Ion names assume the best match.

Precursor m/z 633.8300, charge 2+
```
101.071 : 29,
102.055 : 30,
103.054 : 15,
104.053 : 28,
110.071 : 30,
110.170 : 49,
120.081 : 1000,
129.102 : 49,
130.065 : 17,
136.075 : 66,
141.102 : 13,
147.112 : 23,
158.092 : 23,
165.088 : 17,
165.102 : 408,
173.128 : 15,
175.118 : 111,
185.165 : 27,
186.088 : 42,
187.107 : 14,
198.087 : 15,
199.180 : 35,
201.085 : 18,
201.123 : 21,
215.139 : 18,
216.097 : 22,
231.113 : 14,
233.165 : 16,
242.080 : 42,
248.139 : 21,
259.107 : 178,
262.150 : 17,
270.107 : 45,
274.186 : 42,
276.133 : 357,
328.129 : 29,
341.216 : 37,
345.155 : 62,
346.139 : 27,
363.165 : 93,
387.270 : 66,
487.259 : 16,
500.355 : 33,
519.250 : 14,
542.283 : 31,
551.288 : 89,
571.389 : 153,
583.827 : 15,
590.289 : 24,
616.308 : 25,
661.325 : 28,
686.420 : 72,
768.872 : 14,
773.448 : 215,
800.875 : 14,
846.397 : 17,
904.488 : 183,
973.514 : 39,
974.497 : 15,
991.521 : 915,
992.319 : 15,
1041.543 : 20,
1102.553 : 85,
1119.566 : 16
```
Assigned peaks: 175.118 -> y(1) | 274.186 -> y(2) | 387.270 -> y(3) | 500.355 -> y(4) | 571.389 -> y(5) | 686.420 -> y(6) | 773.448 -> y(7) | 904.488 -> y(8) | 991.521 -> y(9) | 276.133 -> b(2) | 363.165 -> b(3) | 158.092 -> y(1)-NH3 | 973.514 -> y(9)-H2O | 974.497 -> y(9)-NH3 | 487.259 -> y(9)-H2O++ | 1102.553 -> y(10)-NH3 | 551.288 -> y(10)-H2O++ | 259.107 -> b(2)-NH3 | 345.155 -> b(3)-H2O | 346.139 -> b(3)-NH3 | 248.139 -> a(2) | 198.087 -> int(QS-H2O) | 216.097 -> int(QS) | 101.071 -> imm Q | 104.053 -> imm M | 120.081 -> imm F
Shortlist:
* FQSMSDAIIVR - secure
Modified residues: none
Elemental formula: C55H91N15O17S
Calculated monoisotopic mass: 1265.6438 Da
Precursor error: +1.3 ppm
Intensity explained: 74%
Cleavages seen: 9 of 10
Precursor neutral mass: 1265.645 Da

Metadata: Material from Marchantia polymorpha was analysed. Sample details: run type: fraction series; material: thallus with rhizoids; pooled conditions: Tak-1, Tak-2, Mpfer-1, Mpmri-1; extract: strong cation exchange fractionation; fraction: SCX fraction 8. Digestion of the proteins employed trypsin. Fragmentation was carried out by HCD, with Q Exactive Plus as the instrument.